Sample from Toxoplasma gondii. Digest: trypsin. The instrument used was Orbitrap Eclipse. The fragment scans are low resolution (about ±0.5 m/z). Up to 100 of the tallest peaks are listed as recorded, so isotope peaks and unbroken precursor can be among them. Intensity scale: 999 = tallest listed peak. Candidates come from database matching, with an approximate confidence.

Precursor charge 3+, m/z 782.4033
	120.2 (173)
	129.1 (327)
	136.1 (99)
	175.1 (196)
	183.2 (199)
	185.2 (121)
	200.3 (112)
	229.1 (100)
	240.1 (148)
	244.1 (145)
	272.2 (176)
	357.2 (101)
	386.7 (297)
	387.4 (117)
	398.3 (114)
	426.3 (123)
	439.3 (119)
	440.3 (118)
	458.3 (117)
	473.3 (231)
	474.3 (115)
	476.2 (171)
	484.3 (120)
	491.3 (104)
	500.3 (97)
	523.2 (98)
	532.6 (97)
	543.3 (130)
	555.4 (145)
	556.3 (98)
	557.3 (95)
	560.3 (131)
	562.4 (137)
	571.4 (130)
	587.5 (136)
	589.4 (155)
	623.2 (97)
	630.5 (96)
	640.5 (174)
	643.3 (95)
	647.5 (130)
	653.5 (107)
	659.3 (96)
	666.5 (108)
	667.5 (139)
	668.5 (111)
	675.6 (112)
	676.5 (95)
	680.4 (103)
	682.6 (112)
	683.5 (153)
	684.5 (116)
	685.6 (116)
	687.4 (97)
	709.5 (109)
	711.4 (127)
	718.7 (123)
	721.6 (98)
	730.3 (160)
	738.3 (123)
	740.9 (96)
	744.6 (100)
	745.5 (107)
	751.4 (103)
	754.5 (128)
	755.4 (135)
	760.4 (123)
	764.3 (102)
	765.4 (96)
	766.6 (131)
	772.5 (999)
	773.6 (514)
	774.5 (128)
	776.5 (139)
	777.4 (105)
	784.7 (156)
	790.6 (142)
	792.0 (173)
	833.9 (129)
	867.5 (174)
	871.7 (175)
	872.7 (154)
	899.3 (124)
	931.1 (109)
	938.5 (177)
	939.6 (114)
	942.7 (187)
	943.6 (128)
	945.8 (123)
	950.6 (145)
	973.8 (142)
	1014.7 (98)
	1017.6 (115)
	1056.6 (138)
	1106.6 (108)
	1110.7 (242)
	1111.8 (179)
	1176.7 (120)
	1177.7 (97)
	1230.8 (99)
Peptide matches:
  DSSADLSSPLFDPAAVPLASVSAK	0.99
Modifications: none
Calculated monoisotopic mass: 2344.1798 Da
Cleavages seen: 10 of 23
Protein: DNA ligase (TGME49_208580, S8GKM6)
Location: 546-569
Observed mass: 2344.188 Da
Residues the ladder does not order: D1-D5, P9-D12, P13-A14, S20-K24
Assignments: 491.3 y_5, 562.4 y_6, 675.6 y_7, 772.5 y_8, 871.7 y_9, 942.7 y_10, 1110.7 y_12, 792.0 y_16^2, 476.2 b_5, 589.4 b_6, 129.1 y_1-H2O, 185.2 b_2-H2O, 272.2 b_3-H2O, 458.3 b_5-H2O, 175.1 a_2, 120.2 imm(F), 773.6 y_8 iso1, 943.6 y_10 iso1, 1111.8 y_12 iso1